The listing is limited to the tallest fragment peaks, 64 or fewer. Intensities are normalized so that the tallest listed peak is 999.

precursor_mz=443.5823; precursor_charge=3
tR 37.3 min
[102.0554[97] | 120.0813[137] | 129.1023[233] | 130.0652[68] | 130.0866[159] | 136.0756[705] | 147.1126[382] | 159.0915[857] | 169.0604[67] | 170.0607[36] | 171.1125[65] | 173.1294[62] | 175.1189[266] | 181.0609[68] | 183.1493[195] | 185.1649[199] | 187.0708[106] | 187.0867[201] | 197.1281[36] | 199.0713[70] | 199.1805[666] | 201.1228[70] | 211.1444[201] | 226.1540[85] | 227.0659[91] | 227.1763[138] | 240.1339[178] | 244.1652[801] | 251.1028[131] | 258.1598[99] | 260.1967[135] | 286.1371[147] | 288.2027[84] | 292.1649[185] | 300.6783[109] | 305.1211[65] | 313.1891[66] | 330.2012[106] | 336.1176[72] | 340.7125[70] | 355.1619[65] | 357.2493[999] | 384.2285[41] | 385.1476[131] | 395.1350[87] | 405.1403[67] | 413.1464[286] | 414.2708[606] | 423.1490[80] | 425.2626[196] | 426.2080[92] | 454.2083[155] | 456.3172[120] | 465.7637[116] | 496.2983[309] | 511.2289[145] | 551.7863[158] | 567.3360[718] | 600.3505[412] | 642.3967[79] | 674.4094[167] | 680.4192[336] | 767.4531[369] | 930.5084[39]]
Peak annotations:
175.1189 y1
288.2027 y2
425.2626 y3
496.2983 y4
567.3360 y5
680.4192 y6
340.7125 y6++
767.4531 y7
384.2285 y7++
930.5084 y8
465.7637 y8++
551.7863 y10++
227.1763 b2
199.1805 a2
286.1371 int(LGD)
336.1176 int(GDY)
423.1490 int(GDYS)
136.0756 imm Y
Candidate: ILGDYSLAAHIR, 99%
Modifications: none
Theoretical neutral mass: 1327.7248 Da
Precursor error: +0.2 ppm
Explained intensity: 34%
Backbone bonds with an ion: 9 of 11
Protein match: Uncharacterized protein (PSYICH_LOCUS7784, A0A9P0GAI8)
Position in protein: 98-109

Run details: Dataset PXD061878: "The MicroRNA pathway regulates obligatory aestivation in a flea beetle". Sample organism: Psylliodes chrysocephalus. Sample conditions: material: whole body, adult females (pool of 4). Digestion enzyme: trypsin. Run on Q Exactive, fragmented with HCD.